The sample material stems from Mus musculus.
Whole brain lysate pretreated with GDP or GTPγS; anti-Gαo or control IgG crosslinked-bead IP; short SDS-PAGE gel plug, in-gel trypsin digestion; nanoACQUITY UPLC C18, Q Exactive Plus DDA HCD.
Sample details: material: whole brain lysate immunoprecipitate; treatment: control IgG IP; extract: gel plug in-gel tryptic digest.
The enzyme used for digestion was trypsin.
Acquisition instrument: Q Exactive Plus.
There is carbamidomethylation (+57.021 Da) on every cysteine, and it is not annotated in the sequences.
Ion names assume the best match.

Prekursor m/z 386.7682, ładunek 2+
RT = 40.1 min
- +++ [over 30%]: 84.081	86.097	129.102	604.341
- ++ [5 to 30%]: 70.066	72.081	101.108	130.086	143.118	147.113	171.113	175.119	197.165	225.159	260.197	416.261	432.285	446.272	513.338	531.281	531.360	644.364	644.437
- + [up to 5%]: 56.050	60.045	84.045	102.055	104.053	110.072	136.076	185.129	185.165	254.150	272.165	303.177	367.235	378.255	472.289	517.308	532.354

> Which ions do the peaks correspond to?
Imm-K-NH3 84.081 | y1-H2O+ 129.102 | Imm-L/I 86.097 | Imm-V 72.081 | y1+ 147.113 | y1-NH3+ 130.086 | y5+ 531.360 | y6+ 644.437 | a1+ 101.108 | y2+ 260.197 | b2-NH3+ 225.159 | b5+ 513.338 | y4+ 432.285 | parent-NH3++ 378.255

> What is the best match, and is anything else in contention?
KLVTAIK
Confidence: high